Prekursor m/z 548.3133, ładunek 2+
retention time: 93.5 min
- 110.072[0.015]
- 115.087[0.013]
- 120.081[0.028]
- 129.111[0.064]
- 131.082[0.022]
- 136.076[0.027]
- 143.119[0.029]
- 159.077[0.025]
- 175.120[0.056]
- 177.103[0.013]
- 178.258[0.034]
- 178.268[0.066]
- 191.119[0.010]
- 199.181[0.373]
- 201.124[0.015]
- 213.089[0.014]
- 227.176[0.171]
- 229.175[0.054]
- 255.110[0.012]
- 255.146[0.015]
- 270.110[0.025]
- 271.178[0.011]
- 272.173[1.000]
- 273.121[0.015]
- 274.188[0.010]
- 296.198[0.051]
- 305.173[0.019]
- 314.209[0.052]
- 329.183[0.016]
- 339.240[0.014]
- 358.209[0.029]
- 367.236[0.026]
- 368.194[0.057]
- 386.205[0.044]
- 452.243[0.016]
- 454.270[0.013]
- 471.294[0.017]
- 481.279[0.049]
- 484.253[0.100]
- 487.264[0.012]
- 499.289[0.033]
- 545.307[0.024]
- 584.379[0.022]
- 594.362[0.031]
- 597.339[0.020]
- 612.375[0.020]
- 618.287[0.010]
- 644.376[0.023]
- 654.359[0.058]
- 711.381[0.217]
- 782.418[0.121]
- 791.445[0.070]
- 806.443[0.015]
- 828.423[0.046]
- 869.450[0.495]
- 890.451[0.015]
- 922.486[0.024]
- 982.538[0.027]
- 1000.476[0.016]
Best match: LLSAGGLPDPR 99%
Modifications: none
Molecular formula: C48H82N14O15
Calculated mass: 1094.6084 Da
Precursor mass error: +3.3 ppm
Source protein: Bifunctional purine biosynthesis protein PurH (purH, Q2K2T6)
Residues: 365-375
Taxon: Rhizobium etli
Stretches of unproven order: P8-D9
Peaks accounted for: 131.082 = SA-CO internal, 159.077 = SA internal, 175.120 = y1, 199.181 = a2, 201.124 = LS internal, 213.089 = PD internal, 227.176 = b2, 255.146 = y2-NH3, 272.173 = y2, 273.121 = SAGG internal, 296.198 = b3-H2O, 314.209 = b3, 329.183 = LSAG internal, 367.236 = b4-H2O, 471.294 = a6, 481.279 = b6-H2O, 484.253 = y4, 499.289 = b6, 584.379 = a7, 594.362 = b7-H2O, 597.339 = y5, 612.375 = b7, 654.359 = y6, 711.381 = y7, 782.418 = y8, 806.443 = b9-H2O, 869.450 = y9, 982.538 = y10

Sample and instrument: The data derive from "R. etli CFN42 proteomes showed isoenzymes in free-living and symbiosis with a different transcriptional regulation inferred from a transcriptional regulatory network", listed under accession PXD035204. The origin of the sample is Rhizobium etli CFN 42. The sample: strain: CFN42; material: bacteroids from root nodules; setting: symbiosis with Phaseolus vulgaris; time: 18 days post-inoculation. Proteins were proteolysed with trypsin. Instrument and fragmentation method: LTQ, HCD.